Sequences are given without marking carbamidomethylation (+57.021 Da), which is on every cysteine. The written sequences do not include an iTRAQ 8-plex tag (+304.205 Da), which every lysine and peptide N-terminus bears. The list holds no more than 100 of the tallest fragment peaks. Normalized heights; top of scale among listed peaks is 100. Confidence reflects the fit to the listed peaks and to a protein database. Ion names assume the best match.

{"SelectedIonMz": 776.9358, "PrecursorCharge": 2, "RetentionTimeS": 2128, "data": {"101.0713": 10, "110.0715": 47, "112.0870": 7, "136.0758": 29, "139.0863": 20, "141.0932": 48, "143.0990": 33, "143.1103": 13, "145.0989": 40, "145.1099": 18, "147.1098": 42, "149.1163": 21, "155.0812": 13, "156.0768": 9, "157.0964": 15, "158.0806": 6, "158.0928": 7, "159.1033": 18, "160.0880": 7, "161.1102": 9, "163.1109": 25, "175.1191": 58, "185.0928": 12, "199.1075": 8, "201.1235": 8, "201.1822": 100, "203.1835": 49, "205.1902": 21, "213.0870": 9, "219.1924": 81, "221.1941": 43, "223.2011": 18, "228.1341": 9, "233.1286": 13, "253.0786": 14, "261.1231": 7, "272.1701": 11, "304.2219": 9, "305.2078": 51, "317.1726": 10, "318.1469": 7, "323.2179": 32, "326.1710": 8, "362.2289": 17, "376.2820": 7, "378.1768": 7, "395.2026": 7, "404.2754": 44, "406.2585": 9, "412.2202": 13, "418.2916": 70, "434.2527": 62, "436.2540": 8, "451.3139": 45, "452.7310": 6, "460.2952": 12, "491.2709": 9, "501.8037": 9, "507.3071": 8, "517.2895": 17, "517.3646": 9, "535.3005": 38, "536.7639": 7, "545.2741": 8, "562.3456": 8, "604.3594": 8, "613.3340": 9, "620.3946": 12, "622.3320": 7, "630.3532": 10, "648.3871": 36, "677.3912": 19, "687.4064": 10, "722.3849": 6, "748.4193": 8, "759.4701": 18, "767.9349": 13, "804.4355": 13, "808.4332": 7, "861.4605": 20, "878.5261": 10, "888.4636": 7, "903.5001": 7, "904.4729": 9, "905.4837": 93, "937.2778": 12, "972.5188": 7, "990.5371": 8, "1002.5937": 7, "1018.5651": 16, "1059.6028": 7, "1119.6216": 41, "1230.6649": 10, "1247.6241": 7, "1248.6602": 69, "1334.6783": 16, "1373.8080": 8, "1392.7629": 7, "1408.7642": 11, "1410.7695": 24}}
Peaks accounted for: 175.1191 is y1 +R, 395.2026 is y3 +YG, 622.3320 is y5 +QV, 808.4332 is y7 +SV, 905.4837 is y8 +P, 1018.5651 is y9 +I, 1119.6216 is y10 +T, 434.2527 is b1 +E, 535.3005 is b2 +T, 648.3871 is b3 +I, 1059.6028 is b7, 158.0928 is y1-NH3, 378.1768 is y3-NH3, 888.4636 is y8-NH3, 517.2895 is b2-H2O, 406.2585 is a1, 507.3071 is a2, 620.3946 is a3, 767.9349 is prec-H2O^2, 412.2202 is int. PSVQ, 101.0713 is immonium Q, 112.0870 is immonium R-NH3, 136.0758 is immonium Y
First choice: ETIPSVQVYGR [0.99]
Theoretical neutral mass: 1551.8564 Da
Matched intensity: 25%
Backbone bonds with an ion: 8 of 10
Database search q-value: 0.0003
Species: Penaeus vannamei
Precursor neutral mass: 1551.857 Da
Residues whose order the peaks leave open: S5-V6, Y9-G10

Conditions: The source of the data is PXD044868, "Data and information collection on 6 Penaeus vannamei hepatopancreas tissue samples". The sample comes from Penaeus vannamei. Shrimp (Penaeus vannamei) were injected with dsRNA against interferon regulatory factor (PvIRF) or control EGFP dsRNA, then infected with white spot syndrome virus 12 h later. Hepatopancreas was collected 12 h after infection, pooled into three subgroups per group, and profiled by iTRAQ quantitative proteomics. Recorded for this sample: material: hepatopancreas; treatment: white spot syndrome virus infection; time: 12 h post infection. Proteins were cut into peptides with trypsin. These spectra were measured on Q Exactive HF.